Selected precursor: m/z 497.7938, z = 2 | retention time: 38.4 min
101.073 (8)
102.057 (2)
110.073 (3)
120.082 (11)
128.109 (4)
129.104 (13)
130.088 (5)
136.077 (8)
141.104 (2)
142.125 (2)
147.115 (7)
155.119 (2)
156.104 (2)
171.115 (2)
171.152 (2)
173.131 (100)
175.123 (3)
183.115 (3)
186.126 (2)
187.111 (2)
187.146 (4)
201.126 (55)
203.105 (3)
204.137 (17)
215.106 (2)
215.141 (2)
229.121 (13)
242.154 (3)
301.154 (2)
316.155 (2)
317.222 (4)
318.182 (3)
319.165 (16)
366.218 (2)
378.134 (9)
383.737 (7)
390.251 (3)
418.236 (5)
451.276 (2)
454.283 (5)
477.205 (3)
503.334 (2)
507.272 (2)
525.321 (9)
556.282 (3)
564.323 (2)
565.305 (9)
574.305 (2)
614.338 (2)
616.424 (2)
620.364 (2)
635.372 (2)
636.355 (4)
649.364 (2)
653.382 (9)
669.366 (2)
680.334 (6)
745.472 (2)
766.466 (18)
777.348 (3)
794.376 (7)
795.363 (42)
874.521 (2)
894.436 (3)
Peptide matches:
  DILQAHGLK	fair
  DILQAHLGK	speculative
The order of two neighbouring residues is in doubt.
Measured neutral mass: 993.573 Da
Explained peaks, taking the likeliest candidate:
y1	147.115
y3	317.222
y4	454.283
y5	525.321
y6	653.382
y7	766.466
y7++	383.737
b2	229.121
y1-H2O	129.104
y1-NH3	130.088
y6-NH3	636.355
a2	201.126
immonium Q	101.073
immonium H	110.073
Likely co-fragmented peptide: LTEDGTEELISKR, 3+, precursor 497.60. Ions: y1 175.123, b2 215.141, y3 390.251, y4 503.334, y5 616.424, y6 745.472

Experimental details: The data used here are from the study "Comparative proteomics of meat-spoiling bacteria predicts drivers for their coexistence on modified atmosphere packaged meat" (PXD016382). Recorded for this sample: material: bacterial cells; medium: meat simulation medium; time: exponential growth phase. Protein digestion was performed with trypsin. Fragmentation was carried out by HCD, with Q Exactive HF-X as the instrument.